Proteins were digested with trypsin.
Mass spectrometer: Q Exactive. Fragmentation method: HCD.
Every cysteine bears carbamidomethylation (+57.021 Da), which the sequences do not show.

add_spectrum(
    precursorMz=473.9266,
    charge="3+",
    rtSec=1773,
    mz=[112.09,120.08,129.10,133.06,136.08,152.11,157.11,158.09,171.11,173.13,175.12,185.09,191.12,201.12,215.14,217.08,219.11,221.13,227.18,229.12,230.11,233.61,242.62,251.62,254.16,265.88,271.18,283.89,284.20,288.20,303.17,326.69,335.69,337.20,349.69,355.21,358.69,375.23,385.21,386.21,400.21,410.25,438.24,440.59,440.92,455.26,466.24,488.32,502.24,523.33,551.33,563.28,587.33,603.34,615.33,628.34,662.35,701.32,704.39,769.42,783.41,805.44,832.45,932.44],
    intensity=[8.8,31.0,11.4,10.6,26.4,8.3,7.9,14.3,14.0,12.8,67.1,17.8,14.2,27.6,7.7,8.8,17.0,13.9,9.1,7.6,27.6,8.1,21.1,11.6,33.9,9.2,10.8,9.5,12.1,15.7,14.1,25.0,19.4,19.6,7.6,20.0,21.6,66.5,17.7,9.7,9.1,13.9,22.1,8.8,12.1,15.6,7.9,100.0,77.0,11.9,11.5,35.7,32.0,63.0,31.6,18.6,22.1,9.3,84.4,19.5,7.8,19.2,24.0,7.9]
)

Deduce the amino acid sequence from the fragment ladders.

Converting the precursor at m/z 473.9266 (3+) to neutral mass gives 1418.758 Da.

y ladder from the C-terminus, baseline water + proton = 19.018:
y1 175.12: +156.10 = R
y2 288.20: +113.08 = L/I
y3 375.23: +87.03 = S
y4 488.32: +113.09 = L/I
y5 603.34: +115.02 = D
y6 704.39: +101.05 = T
y7 805.44: +101.05 = T
From the final y ion to the full peptide (MH+): 614.33 = an unassigned stretch

b series, read from the N-terminus, starting from a proton (1.007):
b2 254.16: +253.15 = a gap that could be P + R
b3 355.21: +101.05 = T
b4 502.24: +147.03 = M(+15.99)
b5 615.33: +113.09 = L/I
b 932.44: +317.11 = a gap that could be M + W

Result: <gap 253.15>TM[+15.9949]LTTDLSLR, incomplete where a mass is shown. L stands for leucine or isoleucine, which have the same mass.

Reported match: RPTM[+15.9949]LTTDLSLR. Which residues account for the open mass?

253.15: RP, 253.154 by calculation
Its calculated mass is 1418.755 Da, and the precursor gives 1418.758.

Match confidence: 99%
Assigned peaks:
| m/z | ion |
|---|---|
| 175.12 | y1+ |
| 288.20 | y2+ |
| 375.23 | y3+ |
| 488.32 | y4+ |
| 603.34 | y5+ |
| 704.39 | y6+ |
| 805.44 | y7+ |
| 254.16 | b2+ |
| 355.21 | b3+ |
| 502.24 | b4+ |
| 251.62 | b4++ |
| 615.33 | b5+ |
| 358.69 | b6++ |
| 932.44 | b8+ |
| 157.11 | y1-H2O+ |
| 158.09 | y1-NH3+ |
| 271.18 | y2-NH3+ |
| 337.20 | b3-H2O+ |
| 438.24 | b4-CH4SO+ |
| 242.62 | b4-H2O++ |
| 551.33 | b5-CH4SO+ |
| 349.69 | b6-H2O++ |
| 400.21 | b7-H2O++ |
| 587.33 | a5+ |
| 173.13 | internal-LS-CO |
| 201.12 | internal-LS |
| 215.14 | internal-LT |
| 217.08 | internal-TD |
| 229.12 | internal-DL |
| 112.09 | immonium R-NH3 |